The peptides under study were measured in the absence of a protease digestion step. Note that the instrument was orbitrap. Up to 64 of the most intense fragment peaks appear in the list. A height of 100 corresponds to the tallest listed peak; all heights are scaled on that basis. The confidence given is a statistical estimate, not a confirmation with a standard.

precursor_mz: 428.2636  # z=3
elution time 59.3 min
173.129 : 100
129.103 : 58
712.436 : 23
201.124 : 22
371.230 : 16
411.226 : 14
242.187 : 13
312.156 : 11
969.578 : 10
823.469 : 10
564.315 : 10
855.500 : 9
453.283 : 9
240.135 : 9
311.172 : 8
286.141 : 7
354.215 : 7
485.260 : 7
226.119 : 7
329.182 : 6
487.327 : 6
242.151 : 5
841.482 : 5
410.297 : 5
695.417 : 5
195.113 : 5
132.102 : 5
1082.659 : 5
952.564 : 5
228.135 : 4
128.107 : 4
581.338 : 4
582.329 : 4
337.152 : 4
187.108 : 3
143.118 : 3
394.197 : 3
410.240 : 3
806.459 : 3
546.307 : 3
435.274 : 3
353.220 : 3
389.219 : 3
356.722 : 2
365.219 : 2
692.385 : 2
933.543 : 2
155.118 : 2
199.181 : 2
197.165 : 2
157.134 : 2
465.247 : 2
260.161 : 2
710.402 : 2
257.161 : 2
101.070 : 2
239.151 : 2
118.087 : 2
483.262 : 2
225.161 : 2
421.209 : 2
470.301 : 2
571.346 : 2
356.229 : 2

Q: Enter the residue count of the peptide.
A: 11 amino acid residues.

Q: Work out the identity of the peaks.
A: {"y1": 132.102, "y2": 260.161, "y4": 487.327, "y6": 712.436, "y6 2+": 356.722, "y7": 841.482, "y8": 969.578, "y9": 1082.659, "b2": 201.124, "b5": 571.346, "y2-H2O": 242.151, "y4-NH3": 470.301, "y6-NH3": 695.417, "y7-H2O": 823.469, "a2": 173.129, "internal PQ": 226.119, "internal VQ": 228.135, "internal LK": 242.187, "internal QK": 257.161, "internal LKE-H2O": 353.220, "internal PQK": 354.215, "internal QKV": 356.229, "internal LKE": 371.230, "internal PQKV": 453.283, "internal PQKVQ": 581.338, "Q immonium": 101.070}

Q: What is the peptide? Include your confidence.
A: SLLKEPQKVQL
Match confidence: 99%